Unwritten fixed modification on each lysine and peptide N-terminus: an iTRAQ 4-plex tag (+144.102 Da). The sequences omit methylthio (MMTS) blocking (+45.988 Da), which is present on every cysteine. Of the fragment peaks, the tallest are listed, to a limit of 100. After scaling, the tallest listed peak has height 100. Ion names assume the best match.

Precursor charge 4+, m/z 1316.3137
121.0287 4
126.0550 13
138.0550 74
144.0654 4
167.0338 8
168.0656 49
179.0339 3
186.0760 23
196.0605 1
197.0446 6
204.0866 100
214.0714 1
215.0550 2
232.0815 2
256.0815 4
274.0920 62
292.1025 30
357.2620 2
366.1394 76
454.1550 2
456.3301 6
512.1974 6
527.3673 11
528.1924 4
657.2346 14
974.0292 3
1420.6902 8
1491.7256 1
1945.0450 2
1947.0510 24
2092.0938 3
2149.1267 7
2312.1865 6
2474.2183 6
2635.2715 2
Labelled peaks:
mz,ion
204.09,HexNAc
366.14,HexHexNAc
138.06,HexNAc fragment
274.09,NeuAc-H2O
168.07,HexNAc-2H2O
292.10,NeuAc
1947.05,Y1
186.08,HexNAc-H2O
657.23,HexHexNAcNeuAc
527.37,b4
2474.22,Y4
2312.19,Y3
512.20,HexHexNAcFuc
456.33,b3
144.07,HexNAc fragment
528.19,Hex2HexNAc
974.03,Y1 2+
357.26,b2
Candidate: VLVAPPSEEANTTK carrying about 3518 Da of N-glycan of unsettled composition
Confidence: 0.90

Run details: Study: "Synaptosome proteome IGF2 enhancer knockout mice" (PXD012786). Derived from Mus musculus. Recorded for this sample: strain: 129S1 background; material: striatal synaptosomes; itraq channels: wild type and Igf2 enhancer knockout striatum pools. The sample was digested using trypsin. The instrument used was Q Exactive.